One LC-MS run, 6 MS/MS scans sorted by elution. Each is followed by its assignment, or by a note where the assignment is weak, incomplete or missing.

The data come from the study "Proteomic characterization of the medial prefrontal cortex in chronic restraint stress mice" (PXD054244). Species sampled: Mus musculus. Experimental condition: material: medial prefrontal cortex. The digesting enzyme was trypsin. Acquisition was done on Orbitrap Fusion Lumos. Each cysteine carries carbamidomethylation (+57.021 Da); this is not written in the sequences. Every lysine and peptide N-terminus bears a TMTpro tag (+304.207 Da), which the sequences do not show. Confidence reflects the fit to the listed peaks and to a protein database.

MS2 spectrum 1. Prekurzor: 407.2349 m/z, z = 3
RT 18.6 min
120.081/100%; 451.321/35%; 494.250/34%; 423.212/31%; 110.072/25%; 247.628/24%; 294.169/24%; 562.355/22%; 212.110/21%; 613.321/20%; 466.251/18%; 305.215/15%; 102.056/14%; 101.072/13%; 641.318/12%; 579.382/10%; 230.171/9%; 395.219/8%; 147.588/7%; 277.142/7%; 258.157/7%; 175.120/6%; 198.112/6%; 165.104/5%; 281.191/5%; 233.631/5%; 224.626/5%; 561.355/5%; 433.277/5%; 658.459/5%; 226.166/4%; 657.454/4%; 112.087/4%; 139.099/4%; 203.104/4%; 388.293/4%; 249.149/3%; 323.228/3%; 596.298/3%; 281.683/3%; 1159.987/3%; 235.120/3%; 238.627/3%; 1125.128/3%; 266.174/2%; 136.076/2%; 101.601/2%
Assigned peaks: no ion series assigned
Peptide: no confident match
Neutral mass: 1218.683 Da

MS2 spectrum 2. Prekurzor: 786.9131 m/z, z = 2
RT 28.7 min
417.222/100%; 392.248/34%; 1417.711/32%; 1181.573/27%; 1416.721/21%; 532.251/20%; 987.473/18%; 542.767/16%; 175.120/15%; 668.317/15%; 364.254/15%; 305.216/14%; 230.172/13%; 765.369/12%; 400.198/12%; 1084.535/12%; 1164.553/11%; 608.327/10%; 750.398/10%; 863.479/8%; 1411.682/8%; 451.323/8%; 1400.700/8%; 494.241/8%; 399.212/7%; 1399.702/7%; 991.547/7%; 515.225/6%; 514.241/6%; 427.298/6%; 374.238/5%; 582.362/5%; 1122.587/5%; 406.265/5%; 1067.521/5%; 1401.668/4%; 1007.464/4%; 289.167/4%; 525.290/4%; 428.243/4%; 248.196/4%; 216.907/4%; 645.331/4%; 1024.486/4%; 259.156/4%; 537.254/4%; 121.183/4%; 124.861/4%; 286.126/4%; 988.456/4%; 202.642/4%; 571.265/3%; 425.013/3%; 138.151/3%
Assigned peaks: no ion series assigned
Peptide: unassigned
Neutral mass: 1571.812 Da

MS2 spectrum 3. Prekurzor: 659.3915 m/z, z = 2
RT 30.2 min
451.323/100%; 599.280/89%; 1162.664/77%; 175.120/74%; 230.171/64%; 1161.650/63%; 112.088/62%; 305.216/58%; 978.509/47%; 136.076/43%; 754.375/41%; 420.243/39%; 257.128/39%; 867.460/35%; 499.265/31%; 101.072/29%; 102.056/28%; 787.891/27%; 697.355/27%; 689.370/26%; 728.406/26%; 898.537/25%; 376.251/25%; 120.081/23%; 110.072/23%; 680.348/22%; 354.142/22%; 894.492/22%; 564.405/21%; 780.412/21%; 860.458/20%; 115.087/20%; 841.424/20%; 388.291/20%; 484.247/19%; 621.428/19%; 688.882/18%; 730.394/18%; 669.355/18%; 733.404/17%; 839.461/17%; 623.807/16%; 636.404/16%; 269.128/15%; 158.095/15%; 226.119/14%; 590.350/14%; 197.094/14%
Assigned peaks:
136.08,immonium Y
305.22,whole tag
420.24,b1
451.32,y1
564.41,y2
621.43,y3
669.36,a4
697.36,b4
754.38,b5
839.46,a6
867.46,b6
898.54,y6
Peptide: DGGYGLK
Probability: 55%
Other candidates: none in contention
Neutral mass: 1316.768 Da

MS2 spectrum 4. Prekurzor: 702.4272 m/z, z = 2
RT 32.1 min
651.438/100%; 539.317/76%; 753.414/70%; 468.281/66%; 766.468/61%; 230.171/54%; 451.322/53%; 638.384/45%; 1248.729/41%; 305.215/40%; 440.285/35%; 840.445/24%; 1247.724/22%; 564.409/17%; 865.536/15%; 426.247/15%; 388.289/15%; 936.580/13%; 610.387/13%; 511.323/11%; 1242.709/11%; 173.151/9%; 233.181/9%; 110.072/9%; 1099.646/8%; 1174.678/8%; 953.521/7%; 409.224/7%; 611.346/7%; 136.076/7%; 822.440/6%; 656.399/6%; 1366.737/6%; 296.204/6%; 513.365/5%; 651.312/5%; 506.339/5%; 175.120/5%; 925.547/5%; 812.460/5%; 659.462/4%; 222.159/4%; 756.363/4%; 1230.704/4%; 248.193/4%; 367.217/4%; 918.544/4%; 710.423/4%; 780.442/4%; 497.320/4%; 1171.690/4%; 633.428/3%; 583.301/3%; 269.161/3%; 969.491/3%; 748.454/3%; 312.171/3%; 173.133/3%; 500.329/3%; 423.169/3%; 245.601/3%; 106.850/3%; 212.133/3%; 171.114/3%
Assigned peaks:
136.08,immonium Y
171.11,int. LG
305.22,whole tag
440.29,a1
451.32,y1
468.28,b1
564.41,y2
610.39,a3
633.43,y3-18
638.38,b3
651.44,y3
748.45,y4-18
753.41,b4
766.47,y4
822.44,b5-18
840.45,b5
936.58,y6
953.52,b6
Peptide: YLGDSIK
Probability: 70%
Other candidates: none in contention
Neutral mass: 1402.840 Da

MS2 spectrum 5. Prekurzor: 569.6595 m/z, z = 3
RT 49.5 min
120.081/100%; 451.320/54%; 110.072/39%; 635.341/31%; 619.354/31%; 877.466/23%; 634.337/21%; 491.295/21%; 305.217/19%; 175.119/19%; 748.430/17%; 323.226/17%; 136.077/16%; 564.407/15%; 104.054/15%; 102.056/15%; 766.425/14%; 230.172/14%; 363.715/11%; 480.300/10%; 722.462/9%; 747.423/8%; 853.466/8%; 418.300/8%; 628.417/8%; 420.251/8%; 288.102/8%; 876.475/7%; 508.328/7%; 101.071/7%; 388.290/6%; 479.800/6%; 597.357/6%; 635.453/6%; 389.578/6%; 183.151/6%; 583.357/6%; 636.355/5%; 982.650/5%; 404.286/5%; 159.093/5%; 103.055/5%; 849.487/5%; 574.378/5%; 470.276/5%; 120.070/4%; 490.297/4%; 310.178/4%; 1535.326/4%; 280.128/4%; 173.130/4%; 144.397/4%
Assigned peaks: no ion series assigned
Peptide: unidentified
Neutral mass: 1705.957 Da

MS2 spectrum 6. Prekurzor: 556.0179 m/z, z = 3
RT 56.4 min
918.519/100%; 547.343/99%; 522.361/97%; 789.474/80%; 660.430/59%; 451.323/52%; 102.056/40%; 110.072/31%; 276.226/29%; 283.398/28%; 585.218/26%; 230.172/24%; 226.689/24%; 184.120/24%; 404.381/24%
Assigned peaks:
102.06,immonium E
451.32,y1
522.36,y2
547.34,b2
660.43,b3
789.47,b4
918.52,b5
Peptide: ELIEELIAK
Probability: 95%
Other candidates: none in contention
Modifications: only the fixed ones
Monoisotopic mass: 1665.0210 Da
Error: +6.5 ppm
Taxon: Mus musculus
Neutral mass: 1665.032 Da